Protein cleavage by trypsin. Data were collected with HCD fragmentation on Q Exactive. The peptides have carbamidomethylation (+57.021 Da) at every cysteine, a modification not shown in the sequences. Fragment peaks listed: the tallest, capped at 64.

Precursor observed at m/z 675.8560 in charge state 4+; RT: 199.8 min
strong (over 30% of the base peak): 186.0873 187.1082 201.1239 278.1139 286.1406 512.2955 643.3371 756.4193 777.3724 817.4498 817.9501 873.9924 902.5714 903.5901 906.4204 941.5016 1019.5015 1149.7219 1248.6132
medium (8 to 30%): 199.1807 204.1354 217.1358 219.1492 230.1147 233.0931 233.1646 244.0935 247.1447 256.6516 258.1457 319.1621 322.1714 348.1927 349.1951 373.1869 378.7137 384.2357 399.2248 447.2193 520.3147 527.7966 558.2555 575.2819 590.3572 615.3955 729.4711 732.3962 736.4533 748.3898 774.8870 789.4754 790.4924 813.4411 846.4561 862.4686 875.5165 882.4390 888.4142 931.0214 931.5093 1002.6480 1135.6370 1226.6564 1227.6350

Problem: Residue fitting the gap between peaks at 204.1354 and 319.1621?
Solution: Spacing 115.0267 -> aspartate (D), residue mass 115.0269.

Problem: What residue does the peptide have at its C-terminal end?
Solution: K (lysine).

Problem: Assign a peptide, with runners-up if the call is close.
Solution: RVQQMIGQIDGLITQLETTQQDGK
Reliability: high, 99%
Competing matches: none

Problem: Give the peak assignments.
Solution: GQ internal at 186.0873 | y2-NH3 at 187.1082 | y2 at 204.1354 | TQ internal at 230.1147 | QD internal at 244.0935 | b4(2+) at 256.6516 | IDG internal at 286.1406 | y3 at 319.1621 | b5(2+) at 322.1714 | b6(2+) at 378.7137 | b3 at 384.2357 | IDGL internal at 399.2248 | y4 at 447.2193 | b4 at 512.2955 | b9(2+) at 527.7966 | y5-NH3 at 558.2555 | y5 at 575.2819 | b5 at 643.3371 | b6 at 756.4193 | y7 at 777.3724 | b7 at 813.4411 | y8-H2O at 888.4142 | y8 at 906.4204 | b8 at 941.5016 | y9 at 1019.5015 | y11 at 1248.6132

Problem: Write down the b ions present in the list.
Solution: b3, b4, b5, b6, b7, b8 and b9.

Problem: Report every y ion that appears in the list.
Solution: y2, y3, y4, y5, y7, y8, y9 and y11.